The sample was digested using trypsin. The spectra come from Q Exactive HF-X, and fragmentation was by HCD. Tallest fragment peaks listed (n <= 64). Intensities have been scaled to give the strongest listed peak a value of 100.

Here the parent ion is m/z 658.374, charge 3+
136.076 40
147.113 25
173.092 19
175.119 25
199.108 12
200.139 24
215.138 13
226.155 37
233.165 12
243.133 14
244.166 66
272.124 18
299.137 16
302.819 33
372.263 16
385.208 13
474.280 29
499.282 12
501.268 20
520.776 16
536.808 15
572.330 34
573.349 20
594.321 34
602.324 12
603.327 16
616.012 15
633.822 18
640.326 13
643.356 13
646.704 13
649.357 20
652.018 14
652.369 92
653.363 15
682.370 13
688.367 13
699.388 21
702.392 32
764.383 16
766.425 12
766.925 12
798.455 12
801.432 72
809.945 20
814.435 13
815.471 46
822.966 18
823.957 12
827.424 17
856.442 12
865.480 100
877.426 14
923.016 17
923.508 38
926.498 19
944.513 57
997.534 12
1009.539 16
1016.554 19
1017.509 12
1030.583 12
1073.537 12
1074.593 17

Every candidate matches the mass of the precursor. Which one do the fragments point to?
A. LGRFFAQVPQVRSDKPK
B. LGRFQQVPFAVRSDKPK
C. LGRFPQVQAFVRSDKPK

Candidate C: LGRFPQVQAFVRSDKPK. Compare the matched b and y ions: 8 for A, 7 for B and 10 for C.

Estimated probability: 99%
Peak identities: 147.113: y1, 226.155: y2-H2O, 244.166: y2, 372.263: y3, 474.280: b4, 499.282: b9++, 652.369: parent-H2O+++, 682.370: b6-NH3, 699.388: b6, 798.455: b7, 801.432: b14++, 823.957: y14++, 865.480: b15++